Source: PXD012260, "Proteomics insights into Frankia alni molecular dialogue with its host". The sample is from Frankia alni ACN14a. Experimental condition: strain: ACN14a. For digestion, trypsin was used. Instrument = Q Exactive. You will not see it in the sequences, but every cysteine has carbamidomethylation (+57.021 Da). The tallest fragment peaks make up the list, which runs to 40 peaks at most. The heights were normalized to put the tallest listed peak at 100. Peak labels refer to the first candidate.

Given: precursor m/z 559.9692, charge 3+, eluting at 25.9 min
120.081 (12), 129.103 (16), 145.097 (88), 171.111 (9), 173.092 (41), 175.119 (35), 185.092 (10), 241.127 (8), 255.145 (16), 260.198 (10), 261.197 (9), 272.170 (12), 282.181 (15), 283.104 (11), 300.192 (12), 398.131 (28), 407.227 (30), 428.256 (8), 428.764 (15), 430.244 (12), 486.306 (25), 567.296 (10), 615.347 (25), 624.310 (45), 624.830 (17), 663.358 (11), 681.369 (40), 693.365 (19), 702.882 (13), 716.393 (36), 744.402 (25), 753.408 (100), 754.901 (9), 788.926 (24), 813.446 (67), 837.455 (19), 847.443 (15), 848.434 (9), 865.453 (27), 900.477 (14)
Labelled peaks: 175.119 y1 +R, 272.170 y2 +P, 486.306 y4 +TL, 615.347 y5 +E, 716.393 y6 +T, 813.446 y7 +P, 407.227 y7++, 900.477 y8 +S, 624.830 y12++, 702.882 y13++ +R, 753.408 y14++ +T, 788.926 y15++ +A, 173.092 b2 +TA, 430.244 b4 +TR, 681.369 b7 +PPG, 865.453 b9 +PS, 255.145 y2-NH3, 567.296 y11-H2O++, 744.402 y14-H2O++, 663.358 b7-H2O, 847.443 b9-H2O, 848.434 b9-NH3, 145.097 a2, 837.455 a9, 185.092 int(PS)
Call: TATRPPGPSPTETLPR 99%
Source protein: Protein kinase domain-containing protein (FRAAL5154, Q0RFF1) | Position in protein: 261-276 | Precursor neutral mass: 1676.886 Da | Order not shown by the fragments: P5-G7, T13-L14